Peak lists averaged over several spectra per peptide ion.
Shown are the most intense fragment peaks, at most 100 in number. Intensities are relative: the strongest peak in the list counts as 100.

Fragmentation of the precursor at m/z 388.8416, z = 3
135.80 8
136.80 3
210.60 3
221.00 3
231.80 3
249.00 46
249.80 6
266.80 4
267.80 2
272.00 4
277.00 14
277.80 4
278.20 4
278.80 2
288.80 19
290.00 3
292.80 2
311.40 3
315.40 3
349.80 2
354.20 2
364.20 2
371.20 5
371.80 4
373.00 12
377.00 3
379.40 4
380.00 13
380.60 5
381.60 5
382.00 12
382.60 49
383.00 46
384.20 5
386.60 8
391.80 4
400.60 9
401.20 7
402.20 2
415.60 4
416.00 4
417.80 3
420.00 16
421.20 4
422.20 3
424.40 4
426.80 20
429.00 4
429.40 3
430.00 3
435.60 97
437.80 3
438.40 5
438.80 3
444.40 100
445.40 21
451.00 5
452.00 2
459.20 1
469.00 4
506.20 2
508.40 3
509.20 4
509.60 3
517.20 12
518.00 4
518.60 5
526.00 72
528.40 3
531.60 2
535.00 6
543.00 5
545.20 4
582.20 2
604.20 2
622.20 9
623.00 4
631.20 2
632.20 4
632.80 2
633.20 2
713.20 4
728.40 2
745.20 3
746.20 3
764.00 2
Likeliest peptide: LYEHSDMGGR (99%)
Modified residues: none | Elemental formula: C48H73N15O17S | Calculated mass: 1163.5030 Da | Share of listed intensity explained: 59% | Order not shown by the fragments: G8-R10
Peaks accounted for:
| m/z | ion |
|---|---|
| 135.80 | imm(Y) |
| 249.00 | a2 |
| 277.00 | b2 |
| 288.80 | y3 |
| 373.00 | b6^2 |
| 380.00 | y7^2 |
| 382.60 | p-H2O^3 |
| 420.00 | y4 |
| 435.60 | y8-H2O^2 |
| 444.40 | y8^2 |
| 517.20 | y9-H2O^2 or y5-H2O |
| 526.00 | y9^2 |
| 535.00 | y5 |
| 543.00 | b4 |
| 622.20 | y6 |
| 745.20 | b6 |

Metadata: Taxonomy: Danio rerio. Ion dissociation was performed by CID. Expect fragment mass errors of up to 0.5 m/z.